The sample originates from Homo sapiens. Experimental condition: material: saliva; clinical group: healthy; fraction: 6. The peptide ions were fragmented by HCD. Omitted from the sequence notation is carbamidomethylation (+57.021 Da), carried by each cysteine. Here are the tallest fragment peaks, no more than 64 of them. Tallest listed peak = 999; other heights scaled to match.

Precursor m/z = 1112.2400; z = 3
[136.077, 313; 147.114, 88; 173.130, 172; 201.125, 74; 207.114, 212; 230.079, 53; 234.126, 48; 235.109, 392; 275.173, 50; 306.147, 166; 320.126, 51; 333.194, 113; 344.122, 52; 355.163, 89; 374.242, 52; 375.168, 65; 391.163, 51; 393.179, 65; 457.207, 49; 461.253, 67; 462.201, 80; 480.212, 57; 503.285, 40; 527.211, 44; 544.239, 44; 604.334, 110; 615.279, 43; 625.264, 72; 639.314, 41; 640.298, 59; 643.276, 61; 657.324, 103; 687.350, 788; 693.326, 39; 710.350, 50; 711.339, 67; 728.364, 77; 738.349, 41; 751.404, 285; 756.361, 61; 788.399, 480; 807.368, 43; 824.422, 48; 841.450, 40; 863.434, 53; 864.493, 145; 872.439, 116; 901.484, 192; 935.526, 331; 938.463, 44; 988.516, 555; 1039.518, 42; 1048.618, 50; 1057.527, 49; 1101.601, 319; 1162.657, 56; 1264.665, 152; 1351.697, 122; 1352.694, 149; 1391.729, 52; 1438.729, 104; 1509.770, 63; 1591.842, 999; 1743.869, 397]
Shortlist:
  SLENTVEERLTELTKSINDNIAIFTEVQK: 0.90
Elemental formula: C144H240N38O52
Monoisotopic mass: 3333.7304 Da
Explained intensity: 29%
Bonds covered: 13 of 28
Protein match: Cytoskeleton-associated protein 4 (CKAP4, Q07065)
Location: 232-260
Organism: Homo sapiens
Neutral mass: 3333.698 Da
What each peak is: y14 (1591.842), y8 (935.526), y6 (751.404), a2 (173.130), y7 (864.493), y5 (604.334), y1 (147.114), b2 (201.125), y10 (1162.657), y3 (374.242), y12 (1391.729), int. NDN (344.122), y2 (275.173), y9 (1048.618), int. INDN (457.207), y4 (503.285)